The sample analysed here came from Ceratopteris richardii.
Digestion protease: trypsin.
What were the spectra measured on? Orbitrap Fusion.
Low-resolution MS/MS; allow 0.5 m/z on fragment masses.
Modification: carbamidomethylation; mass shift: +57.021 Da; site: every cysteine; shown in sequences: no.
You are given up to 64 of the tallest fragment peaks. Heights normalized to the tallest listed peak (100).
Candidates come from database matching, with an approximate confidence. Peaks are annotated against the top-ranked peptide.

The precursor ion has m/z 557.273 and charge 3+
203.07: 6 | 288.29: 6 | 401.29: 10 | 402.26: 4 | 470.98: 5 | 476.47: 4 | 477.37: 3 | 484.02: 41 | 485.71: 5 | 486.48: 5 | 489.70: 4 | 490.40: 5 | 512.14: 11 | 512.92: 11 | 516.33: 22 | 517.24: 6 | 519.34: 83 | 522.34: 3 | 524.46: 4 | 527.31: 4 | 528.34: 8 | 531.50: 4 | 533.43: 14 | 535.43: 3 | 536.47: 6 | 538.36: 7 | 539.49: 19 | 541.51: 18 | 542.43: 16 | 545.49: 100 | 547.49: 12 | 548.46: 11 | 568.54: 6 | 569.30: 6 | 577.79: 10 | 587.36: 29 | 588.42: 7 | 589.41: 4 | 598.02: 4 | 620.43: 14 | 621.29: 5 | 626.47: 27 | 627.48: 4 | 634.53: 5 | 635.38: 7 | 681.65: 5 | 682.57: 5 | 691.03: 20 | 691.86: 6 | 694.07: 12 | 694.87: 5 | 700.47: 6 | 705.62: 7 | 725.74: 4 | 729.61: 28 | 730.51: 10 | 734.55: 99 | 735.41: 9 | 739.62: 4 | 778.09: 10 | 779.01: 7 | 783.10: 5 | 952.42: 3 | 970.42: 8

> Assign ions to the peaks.
288.29 (y2 +IR), 401.29 (y3 +I), 516.33 (y4 +D), 587.36 (y5 +A), 700.47 (y6 +I), 541.51 (y9 2+ +HDE), 598.02 (y10 2+ +I), 691.03 (y12 2+ +EG), 734.55 (y13 2+ +S), 778.09 (y14 2+ +S), 519.34 (y14 3+), 203.07 (b2 +DS), 970.42 (b9), 485.71 (b9 2+), 577.79 (b11 2+ +IA), 635.38 (b12 2+ +D), 484.02 (y13-H2O 3+), 952.42 (b9-H2O), 533.43 (b10-H2O 2+), 626.47 (y11 2+ or b12-H2O 2+), 402.26 (y3 13C), 517.24 (y4 13C), 588.42 (y5 13C)

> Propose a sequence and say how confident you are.
* DSSEGIHDEIADIIR | 0.99

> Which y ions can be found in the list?
y2, y3, y4, y5, y6, y9, y10, y12, y13 and y14.

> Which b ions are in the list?
b2, b9, b11 and b12.

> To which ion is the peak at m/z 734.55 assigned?
That peak, m/z 734.55, is y13 2+: the last 13 residues (SEGIHDEIADIIR), charge 2+.

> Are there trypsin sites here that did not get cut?
No missed cleavages.